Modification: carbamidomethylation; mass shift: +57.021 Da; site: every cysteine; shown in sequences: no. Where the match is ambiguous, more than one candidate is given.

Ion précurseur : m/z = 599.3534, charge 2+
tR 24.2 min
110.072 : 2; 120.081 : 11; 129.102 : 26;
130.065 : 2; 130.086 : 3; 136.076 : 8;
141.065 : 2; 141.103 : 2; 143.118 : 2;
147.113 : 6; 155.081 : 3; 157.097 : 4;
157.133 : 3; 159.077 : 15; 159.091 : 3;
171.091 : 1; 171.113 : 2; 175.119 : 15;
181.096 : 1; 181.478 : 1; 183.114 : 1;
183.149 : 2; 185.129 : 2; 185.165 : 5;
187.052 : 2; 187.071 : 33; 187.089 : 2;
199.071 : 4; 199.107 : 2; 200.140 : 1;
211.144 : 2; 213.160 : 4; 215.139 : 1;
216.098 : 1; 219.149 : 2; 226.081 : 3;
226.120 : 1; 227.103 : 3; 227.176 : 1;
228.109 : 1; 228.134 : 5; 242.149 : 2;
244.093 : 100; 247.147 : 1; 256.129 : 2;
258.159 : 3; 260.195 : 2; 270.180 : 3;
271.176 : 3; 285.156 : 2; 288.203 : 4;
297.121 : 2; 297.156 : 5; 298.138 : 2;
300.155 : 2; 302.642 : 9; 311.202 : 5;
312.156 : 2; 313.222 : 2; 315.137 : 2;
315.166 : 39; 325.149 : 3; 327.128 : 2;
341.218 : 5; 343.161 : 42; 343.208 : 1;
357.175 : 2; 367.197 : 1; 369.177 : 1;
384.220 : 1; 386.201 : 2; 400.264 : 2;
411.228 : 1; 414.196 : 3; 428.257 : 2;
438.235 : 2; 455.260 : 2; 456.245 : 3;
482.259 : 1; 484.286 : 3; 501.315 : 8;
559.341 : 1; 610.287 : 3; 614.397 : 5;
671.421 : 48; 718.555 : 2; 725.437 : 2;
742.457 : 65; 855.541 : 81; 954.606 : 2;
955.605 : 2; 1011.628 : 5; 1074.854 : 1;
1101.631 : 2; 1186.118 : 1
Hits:
* DAGVIAGINVLR | 99%
Chemical formula: C52H92N16O16
Theoretical neutral mass: 1196.6877 Da
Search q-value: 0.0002
Protein's organism: Brachypodium distachyon
Neutral mass: 1196.692 Da
Order taken from the database: D1-A2, N9-V10
Peak identities: 129.102 internal GV-CO | 143.118 internal GI-CO | 157.097 internal GV | 157.133 internal IA-CO | 159.077 a2 | 171.113 internal GI | 175.119 y1 | 185.129 internal IA | 185.165 internal VI-CO | 187.071 b2 | 200.140 internal IN-CO | 213.160 internal VI | 216.098 a3 | 226.081 b3-H2O | 228.134 internal IN | 242.149 internal IAG | 244.093 b3 | 270.180 internal GVI | 271.176 y2-NH3 | 285.156 internal GIN | 288.203 y2 | 315.166 a4 | 325.149 b4-H2O | 341.218 internal AGVI | 343.161 b4 | 438.235 b5-H2O | 456.245 b5 | 484.286 y4-NH3 | 501.315 y4 | 614.397 y5 | 671.421 y6 | 725.437 y7-NH3 | 742.457 y7 | 855.541 y8 | 954.606 y9 | 955.605 y9 isotope | 1011.628 y10

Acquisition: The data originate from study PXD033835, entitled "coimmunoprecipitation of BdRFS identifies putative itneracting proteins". Species sampled: Brachypodium distachyon. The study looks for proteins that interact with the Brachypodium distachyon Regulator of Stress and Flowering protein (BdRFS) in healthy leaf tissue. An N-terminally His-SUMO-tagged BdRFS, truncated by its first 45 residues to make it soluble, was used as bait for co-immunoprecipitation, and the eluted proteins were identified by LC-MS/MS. The sample: material: leaf; health: healthy; extract: co-immunoprecipitation eluate, in-gel trypsin digest. The digestion used trypsin. How were the spectra acquired? On Q Exactive HF, using HCD.